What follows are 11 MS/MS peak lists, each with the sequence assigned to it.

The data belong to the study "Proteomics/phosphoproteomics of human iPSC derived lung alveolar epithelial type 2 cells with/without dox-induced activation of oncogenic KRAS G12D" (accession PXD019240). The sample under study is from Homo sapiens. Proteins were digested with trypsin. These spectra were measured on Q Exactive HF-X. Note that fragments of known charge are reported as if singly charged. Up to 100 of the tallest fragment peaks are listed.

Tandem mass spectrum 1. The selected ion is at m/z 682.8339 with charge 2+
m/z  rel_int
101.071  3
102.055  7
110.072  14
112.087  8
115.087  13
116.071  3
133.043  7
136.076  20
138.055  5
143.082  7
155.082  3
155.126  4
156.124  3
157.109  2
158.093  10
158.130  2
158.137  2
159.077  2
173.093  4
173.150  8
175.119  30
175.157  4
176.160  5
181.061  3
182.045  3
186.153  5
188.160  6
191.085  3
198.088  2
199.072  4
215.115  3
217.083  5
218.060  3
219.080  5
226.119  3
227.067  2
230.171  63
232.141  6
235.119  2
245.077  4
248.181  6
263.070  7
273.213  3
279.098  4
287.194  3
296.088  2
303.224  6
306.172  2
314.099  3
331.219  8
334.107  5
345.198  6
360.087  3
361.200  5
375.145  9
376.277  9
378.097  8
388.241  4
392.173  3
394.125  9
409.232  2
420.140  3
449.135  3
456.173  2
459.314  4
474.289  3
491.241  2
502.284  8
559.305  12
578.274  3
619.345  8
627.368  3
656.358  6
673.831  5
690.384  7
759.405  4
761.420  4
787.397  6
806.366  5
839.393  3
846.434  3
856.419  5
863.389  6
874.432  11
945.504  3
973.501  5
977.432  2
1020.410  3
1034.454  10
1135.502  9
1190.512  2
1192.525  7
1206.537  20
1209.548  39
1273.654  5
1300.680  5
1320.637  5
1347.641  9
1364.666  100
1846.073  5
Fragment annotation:
175.119 → y1 +R
232.141 → y2 +G
392.173 → y3 +C(cam)
491.241 → y4 +V
578.274 → y5 +S
806.366 → y7 +PM
863.389 → y8 +G
977.432 → y9 +N
1034.454 → y10 +G
331.219 → b1 +(tmt)-T
388.241 → b2 +G
502.284 → b3 +N
559.305 → b4 +G
656.358 → b5 +P
787.397 → b6 +M
874.432 → b7 +S
973.501 → b8 +V
157.109 → y1-H2O
158.093 → y1-NH3
215.115 → y2-NH3
375.145 → y3-NH3
856.419 → b7-H2O
303.224 → a1
474.289 → a3
759.405 → a6
846.434 → a7
945.504 → a8
673.831 → prec-H2O(2+)
1364.666 → prec
112.087 → imm(R-NH3)
133.043 → imm(C(cam))
230.171 → tag ion
Ranking:
  (tmt)-TGNGPMSVC(cam)GR, very strong
Backbone bonds with an ion: 10 of 10
Protein's organism: Homo sapiens

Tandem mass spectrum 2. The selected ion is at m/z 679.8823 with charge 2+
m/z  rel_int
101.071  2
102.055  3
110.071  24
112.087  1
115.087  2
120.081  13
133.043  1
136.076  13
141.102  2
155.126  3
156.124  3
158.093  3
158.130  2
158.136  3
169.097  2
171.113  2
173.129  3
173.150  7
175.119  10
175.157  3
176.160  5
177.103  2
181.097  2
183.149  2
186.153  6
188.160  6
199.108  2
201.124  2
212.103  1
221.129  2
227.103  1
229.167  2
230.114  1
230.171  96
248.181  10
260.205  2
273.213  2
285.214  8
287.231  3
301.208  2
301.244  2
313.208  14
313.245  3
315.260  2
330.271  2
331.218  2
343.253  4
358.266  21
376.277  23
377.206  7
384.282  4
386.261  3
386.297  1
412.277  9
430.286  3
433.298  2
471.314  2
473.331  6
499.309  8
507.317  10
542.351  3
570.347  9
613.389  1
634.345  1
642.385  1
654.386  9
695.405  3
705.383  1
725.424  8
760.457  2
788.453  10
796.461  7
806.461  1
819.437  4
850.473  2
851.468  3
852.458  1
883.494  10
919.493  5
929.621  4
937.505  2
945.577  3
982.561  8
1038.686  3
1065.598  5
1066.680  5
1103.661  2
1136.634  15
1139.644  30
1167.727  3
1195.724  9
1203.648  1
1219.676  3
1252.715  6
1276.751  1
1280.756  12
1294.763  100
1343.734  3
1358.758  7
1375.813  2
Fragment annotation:
376.277 → y1 +K(tmt)
507.317 → y2 +M
654.386 → y3 +F
725.424 → y4 +A
796.461 → y5 +A
883.494 → y6 +S
982.561 → y7 +V
377.206 → b1 +(tmt)-M(ox)
634.345 → b4 +VSA
705.383 → b5 +A
852.458 → b6 +F
358.266 → y1-H2O
412.277 → b2-CH4SO
499.309 → b3-CH4SO
570.347 → b4-CH4SO
788.453 → b6-CH4SO
919.493 → b7-CH4SO
1358.758 → prec
120.081 → imm(F)
230.171 → tag ion
Ranking:
  (tmt)-M(ox)VSAAFMK(tmt), strong
Backbone bonds with an ion: 7 of 7
Protein's organism: Homo sapiens

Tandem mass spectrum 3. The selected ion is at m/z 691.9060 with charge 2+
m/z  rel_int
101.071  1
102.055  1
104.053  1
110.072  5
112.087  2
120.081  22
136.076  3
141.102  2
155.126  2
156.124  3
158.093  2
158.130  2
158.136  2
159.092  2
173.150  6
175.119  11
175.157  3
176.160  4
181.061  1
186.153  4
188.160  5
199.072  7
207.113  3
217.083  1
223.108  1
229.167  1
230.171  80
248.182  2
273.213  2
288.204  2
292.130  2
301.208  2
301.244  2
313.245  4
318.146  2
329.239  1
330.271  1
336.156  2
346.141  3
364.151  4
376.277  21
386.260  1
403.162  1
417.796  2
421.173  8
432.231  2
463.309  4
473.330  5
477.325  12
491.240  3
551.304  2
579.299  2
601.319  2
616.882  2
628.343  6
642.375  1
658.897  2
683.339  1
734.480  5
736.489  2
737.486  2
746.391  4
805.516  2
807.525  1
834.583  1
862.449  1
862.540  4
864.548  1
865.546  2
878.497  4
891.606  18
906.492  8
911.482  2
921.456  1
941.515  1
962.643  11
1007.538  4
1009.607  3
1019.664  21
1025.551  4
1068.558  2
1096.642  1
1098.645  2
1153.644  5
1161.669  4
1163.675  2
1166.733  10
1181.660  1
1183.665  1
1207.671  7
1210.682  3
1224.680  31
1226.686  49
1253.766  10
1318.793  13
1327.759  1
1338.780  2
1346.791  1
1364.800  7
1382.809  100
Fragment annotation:
376.277 → y1 +K(tmt)
477.325 → y2 +T
834.583 → y3 +K(tmt)
891.606 → y4 +G
962.643 → y5 +A
1019.664 → y6 +G
1166.733 → y7 +F
1253.766 → y8 +S
217.083 → b2 +(ac)-SS
364.151 → b3 +F
421.173 → b4 +G
906.492 → b7 +AGK(tmt)
1007.538 → b8 +T
199.072 → b2-H2O
346.141 → b3-H2O
403.162 → b4-H2O
102.055 → a1
336.156 → a3
878.497 → a7
1382.809 → prec
292.130 → SFG internal
120.081 → imm(F)
230.171 → tag ion
Ranking:
  (ac)-SSFGAGK(tmt)TK(tmt), very strong
Backbone bonds with an ion: 8 of 8
Protein's organism: Homo sapiens

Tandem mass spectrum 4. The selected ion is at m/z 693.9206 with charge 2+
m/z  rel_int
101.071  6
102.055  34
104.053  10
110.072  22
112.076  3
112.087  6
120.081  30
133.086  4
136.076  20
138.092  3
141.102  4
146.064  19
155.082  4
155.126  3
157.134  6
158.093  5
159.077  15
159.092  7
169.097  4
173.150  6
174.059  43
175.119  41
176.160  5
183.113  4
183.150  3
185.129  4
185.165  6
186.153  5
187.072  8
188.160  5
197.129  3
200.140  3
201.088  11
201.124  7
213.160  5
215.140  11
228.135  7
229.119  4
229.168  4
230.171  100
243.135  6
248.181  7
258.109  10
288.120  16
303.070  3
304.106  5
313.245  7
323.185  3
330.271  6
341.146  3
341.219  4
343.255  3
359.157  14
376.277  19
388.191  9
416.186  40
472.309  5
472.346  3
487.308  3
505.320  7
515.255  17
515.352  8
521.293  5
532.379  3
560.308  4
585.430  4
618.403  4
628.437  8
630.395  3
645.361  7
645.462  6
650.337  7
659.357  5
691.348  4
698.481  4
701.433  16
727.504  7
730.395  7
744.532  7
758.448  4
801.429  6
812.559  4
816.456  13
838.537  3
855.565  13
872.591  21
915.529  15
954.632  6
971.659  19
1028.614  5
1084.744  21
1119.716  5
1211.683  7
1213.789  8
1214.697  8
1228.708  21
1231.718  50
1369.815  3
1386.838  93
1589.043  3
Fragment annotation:
175.119 → y1 +R
532.379 → y2 +K(tmt)
645.462 → y3 +L
744.532 → y4 +V
872.591 → y5 +Q
971.659 → y6 +V
1084.744 → y7 +L
1213.789 → y8 +E
174.059 → b1 +(ac)-M
416.186 → b3 +EL
515.255 → b4 +V
158.093 → y1-NH3
515.352 → y2-NH3
628.437 → y3-NH3
727.504 → y4-NH3
855.565 → y5-NH3
954.632 → y6-NH3
146.064 → a1
388.191 → a3
1386.838 → prec
341.219 → LVQ internal
698.481 → QVLK(tmt) internal
101.071 → imm(Q)
102.055 → imm(E)
104.053 → imm(M)
112.087 → imm(R-NH3)
230.171 → tag ion
Ranking:
  (ac)-MELVQVLK(tmt)R, very strong
Backbone bonds with an ion: 8 of 8
Protein's organism: Homo sapiens

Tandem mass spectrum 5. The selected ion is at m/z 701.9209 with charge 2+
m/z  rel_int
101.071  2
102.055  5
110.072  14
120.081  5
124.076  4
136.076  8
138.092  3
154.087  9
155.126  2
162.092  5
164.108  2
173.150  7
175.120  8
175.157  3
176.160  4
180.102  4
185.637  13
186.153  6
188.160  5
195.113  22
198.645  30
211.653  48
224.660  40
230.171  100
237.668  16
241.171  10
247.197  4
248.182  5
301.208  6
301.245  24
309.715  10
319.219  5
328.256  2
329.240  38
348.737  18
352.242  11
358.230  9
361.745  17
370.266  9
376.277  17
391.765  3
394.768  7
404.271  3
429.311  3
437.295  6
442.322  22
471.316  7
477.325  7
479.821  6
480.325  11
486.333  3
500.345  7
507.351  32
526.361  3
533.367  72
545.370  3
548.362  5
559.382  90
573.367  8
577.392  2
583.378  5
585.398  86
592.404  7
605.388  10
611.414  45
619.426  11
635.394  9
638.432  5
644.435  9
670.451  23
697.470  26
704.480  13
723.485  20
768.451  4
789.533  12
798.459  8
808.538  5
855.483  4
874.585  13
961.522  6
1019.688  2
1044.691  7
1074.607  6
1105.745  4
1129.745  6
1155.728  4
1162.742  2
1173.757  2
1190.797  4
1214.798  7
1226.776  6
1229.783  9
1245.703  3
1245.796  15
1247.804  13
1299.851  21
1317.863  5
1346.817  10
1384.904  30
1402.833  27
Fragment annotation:
376.277 → y1 +K(tmt)
477.325 → y2 +T
548.362 → y3 +A
635.394 → y4 +S
798.459 → y5 +Y
961.522 → y6 +Y
1074.607 → y7 +L
329.240 → b1 +(tmt)-V
442.322 → b2 +L
605.388 → b3 +Y
768.451 → b4 +Y
855.483 → b5 +S
301.245 → a1
577.392 → a3
1402.833 → prec
136.076 → imm(Y)
230.171 → tag ion
Ranking:
  (tmt)-VLYYSATK(tmt), strong
Backbone bonds with an ion: 7 of 7
Protein's organism: Homo sapiens

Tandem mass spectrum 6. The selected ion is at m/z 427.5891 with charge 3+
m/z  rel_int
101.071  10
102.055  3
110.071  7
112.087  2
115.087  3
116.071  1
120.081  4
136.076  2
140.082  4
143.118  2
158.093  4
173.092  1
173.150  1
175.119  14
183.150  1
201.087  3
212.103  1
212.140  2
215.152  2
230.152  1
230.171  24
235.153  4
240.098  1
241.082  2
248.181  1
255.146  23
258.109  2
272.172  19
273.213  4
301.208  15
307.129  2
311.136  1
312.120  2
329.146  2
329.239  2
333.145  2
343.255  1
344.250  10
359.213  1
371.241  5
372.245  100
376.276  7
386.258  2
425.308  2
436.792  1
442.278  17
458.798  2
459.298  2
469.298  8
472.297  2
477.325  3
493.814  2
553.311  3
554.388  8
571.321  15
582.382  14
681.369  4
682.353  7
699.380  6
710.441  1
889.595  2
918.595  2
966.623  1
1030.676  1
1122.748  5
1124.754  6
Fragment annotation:
175.119 → y1 +R
272.172 → y2 +P
371.241 → y3 +V
442.278 → y4 +A
571.321 → y5 +E
699.380 → y6 +Q
301.208 → b1 +(tmt)-A
372.245 → b2 +A
469.298 → b3 +P
582.382 → b4 +L
710.441 → b5 +Q
158.093 → y1-NH3
255.146 → y2-NH3
553.311 → y5-H2O
681.369 → y6-H2O
682.353 → y6-NH3
273.213 → a1
344.250 → a2
554.388 → a4
173.092 → EA-CO internal
201.087 → EA internal
240.098 → QE-H2O internal
258.109 → QE internal
311.136 → QEA-H2O internal
329.146 → QEA internal
101.071 → imm(Q)
102.055 → imm(E)
112.087 → imm(R-NH3)
230.171 → tag ion
Ranking:
  (tmt)-AAPLQEAVPR, very strong
Backbone bonds with an ion: 9 of 9
Protein's organism: Homo sapiens

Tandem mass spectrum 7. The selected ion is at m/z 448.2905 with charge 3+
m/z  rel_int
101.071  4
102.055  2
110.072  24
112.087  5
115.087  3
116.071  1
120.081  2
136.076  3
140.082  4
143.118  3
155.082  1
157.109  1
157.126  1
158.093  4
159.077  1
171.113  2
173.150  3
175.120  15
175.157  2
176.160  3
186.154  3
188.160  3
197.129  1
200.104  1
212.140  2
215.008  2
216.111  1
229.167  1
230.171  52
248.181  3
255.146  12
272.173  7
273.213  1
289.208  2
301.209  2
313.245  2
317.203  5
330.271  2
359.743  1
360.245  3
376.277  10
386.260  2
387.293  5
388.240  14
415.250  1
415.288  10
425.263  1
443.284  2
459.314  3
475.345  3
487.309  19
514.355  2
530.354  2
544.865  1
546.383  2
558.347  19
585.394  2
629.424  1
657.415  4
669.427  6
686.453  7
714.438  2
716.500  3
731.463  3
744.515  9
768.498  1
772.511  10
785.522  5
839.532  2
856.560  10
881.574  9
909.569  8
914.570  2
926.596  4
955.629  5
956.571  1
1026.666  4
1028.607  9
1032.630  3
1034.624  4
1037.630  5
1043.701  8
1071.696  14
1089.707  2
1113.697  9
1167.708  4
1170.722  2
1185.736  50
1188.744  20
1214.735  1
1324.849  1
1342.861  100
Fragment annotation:
376.277 → y1 +K(tmt)
686.453 → y4 +GPR
856.560 → y6 +LG
487.309 → b3 +(tmt)-LSG
657.415 → b5 +LG
714.438 → b6 +G
669.427 → y4-NH3
839.532 → y6-NH3
459.314 → a3
629.424 → a5
1342.861 → prec
112.087 → imm(R-NH3)
230.171 → tag ion
Ranking:
  (tmt)-LSGLGGPRK(tmt), strong
  (tmt)-SLGLGGPRK(tmt), very weak
Backbone bonds with an ion: 4 of 8
Protein's organism: Homo sapiens

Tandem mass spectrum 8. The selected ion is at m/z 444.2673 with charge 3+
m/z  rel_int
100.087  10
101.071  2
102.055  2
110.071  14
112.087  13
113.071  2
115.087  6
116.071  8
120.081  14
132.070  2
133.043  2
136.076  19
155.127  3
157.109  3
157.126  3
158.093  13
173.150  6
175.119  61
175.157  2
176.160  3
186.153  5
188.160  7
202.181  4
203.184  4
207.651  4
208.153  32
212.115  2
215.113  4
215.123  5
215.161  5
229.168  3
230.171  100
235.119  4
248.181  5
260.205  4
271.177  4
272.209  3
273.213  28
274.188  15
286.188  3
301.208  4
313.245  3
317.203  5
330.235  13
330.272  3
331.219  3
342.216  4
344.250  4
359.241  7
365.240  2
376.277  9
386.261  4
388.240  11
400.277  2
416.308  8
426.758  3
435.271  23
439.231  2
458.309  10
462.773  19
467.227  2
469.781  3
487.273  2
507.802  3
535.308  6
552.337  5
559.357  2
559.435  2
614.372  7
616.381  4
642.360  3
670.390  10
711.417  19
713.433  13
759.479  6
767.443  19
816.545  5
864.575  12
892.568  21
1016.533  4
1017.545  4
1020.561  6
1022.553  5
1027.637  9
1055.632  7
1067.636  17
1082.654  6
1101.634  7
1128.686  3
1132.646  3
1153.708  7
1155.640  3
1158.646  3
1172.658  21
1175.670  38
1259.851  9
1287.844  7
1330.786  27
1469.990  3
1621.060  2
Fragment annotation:
175.119 → y1 +R
439.231 → y3 +YT
507.802 → y6(2+) +AFK(tmt)
317.203 → b1 +(tmt)-S
388.240 → b2 +A
535.308 → b3 +F
892.568 → b4 +K(tmt)
1055.632 → b5 +Y
157.109 → y1-H2O
158.093 → y1-NH3
864.575 → a4
1027.637 → a5
1330.786 → prec
112.087 → imm(R-NH3)
120.081 → imm(F)
136.076 → imm(Y)
230.171 → tag ion
Ranking:
  (tmt)-SAFK(tmt)YTR, very strong
Backbone bonds with an ion: 6 of 6
Protein's organism: Homo sapiens

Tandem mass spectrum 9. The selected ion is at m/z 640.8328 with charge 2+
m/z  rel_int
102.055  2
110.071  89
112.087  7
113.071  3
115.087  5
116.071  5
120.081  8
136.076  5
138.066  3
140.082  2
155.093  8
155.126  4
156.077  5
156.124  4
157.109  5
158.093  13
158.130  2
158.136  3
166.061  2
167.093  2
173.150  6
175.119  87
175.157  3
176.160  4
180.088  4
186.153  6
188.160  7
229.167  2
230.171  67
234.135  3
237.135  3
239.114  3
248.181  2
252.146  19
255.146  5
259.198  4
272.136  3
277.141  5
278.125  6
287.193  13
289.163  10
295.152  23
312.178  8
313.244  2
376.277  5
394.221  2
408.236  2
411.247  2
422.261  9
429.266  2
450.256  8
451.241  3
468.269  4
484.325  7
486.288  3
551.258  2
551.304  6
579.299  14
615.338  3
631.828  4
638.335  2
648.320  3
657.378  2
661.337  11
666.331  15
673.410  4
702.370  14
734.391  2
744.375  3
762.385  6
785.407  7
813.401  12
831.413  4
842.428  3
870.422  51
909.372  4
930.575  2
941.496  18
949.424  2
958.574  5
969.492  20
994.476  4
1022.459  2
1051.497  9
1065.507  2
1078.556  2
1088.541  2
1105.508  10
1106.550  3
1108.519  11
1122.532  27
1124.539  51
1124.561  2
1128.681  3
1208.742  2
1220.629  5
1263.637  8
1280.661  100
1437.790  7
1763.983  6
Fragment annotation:
175.119 → y1 +R
312.178 → y2 +H
411.247 → y3 +V
468.269 → y4 +G
615.338 → y5 +F
702.370 → y6 +S
831.413 → y7 +E
994.476 → y8 +Y
287.193 → b1 +(tmt)-G
450.256 → b2 +Y
579.299 → b3 +E
666.331 → b4 +S
813.401 → b5 +F
870.422 → b6 +G
969.492 → b7 +V
1106.550 → b8 +H
157.109 → y1-H2O
158.093 → y1-NH3
295.152 → y2-NH3
394.221 → y3-NH3
451.241 → y4-NH3
648.320 → b4-H2O
1088.541 → b8-H2O
259.198 → a1
422.261 → a2
551.304 → a3
638.335 → a4
785.407 → a5
842.428 → a6
941.496 → a7
1078.556 → a8
631.828 → prec-H2O(2+)
1280.661 → prec
237.135 → VH internal
102.055 → imm(E)
110.071 → imm(H)
112.087 → imm(R-NH3)
120.081 → imm(F)
136.076 → imm(Y)
230.171 → tag ion
Ranking:
  (tmt)-GYESFGVHR, very strong
Backbone bonds with an ion: 8 of 8
Protein's organism: Homo sapiens

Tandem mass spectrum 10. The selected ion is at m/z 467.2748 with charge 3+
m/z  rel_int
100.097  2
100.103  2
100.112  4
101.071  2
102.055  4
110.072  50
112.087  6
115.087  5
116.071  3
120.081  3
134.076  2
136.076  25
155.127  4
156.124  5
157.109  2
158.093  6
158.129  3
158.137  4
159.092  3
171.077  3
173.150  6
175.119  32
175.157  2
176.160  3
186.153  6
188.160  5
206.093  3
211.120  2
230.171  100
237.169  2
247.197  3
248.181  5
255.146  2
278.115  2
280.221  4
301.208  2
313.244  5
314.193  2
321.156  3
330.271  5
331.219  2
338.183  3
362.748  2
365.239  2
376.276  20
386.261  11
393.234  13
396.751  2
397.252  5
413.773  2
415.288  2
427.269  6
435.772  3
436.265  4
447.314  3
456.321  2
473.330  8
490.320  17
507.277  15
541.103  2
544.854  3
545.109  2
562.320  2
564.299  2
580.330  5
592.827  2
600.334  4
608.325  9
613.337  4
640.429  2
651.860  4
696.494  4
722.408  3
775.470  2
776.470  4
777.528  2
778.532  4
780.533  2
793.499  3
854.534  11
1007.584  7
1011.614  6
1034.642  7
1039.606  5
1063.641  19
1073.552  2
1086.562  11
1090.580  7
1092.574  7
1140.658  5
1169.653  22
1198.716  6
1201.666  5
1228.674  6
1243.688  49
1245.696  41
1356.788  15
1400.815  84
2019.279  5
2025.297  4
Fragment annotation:
175.119 → y1 +R
338.183 → y2 +Y
396.751 → y4(2+) +PK(tmt)
1007.584 → y6 +NT
393.234 → b1 +(tmt)-Y
507.277 → b2 +N
608.325 → b3 +T
157.109 → y1-H2O
158.093 → y1-NH3
321.156 → y2-NH3
775.470 → y4-NH3
365.239 → a1
580.330 → a3
112.087 → imm(R-NH3)
136.076 → imm(Y)
230.171 → tag ion
Ranking:
  (tmt)-YNTPK(tmt)YR, strong
Backbone bonds with an ion: 5 of 6
Protein's organism: Homo sapiens

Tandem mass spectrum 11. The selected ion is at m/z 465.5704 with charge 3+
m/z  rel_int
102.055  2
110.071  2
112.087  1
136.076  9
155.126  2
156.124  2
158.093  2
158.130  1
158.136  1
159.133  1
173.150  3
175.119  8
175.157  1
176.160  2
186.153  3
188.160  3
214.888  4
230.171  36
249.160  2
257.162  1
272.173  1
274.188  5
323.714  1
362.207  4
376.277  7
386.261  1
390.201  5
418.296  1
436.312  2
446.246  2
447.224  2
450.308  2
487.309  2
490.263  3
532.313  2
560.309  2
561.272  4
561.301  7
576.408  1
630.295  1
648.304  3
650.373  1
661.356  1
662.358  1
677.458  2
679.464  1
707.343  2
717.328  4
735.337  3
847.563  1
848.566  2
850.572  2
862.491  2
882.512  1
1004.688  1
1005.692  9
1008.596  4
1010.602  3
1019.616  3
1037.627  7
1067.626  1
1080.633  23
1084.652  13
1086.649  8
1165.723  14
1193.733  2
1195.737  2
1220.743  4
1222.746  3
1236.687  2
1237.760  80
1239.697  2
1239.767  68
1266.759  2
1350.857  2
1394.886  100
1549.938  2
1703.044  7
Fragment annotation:
175.119 → y1 +R
274.188 → y2 +V
490.263 → y4 +SE
561.301 → y5 +A
446.246 → b2 +(tmt)-DT
561.272 → b3 +D
648.304 → b4 +S
735.337 → b5 +S
158.093 → y1-NH3
257.162 → y2-NH3
630.295 → b4-H2O
717.328 → b5-H2O
707.343 → a5
102.055 → imm(E)
112.087 → imm(R-NH3)
230.171 → tag ion
Ranking:
  (tmt)-DTDSSVASEVR, strong
Backbone bonds with an ion: 8 of 10
Protein's organism: Homo sapiens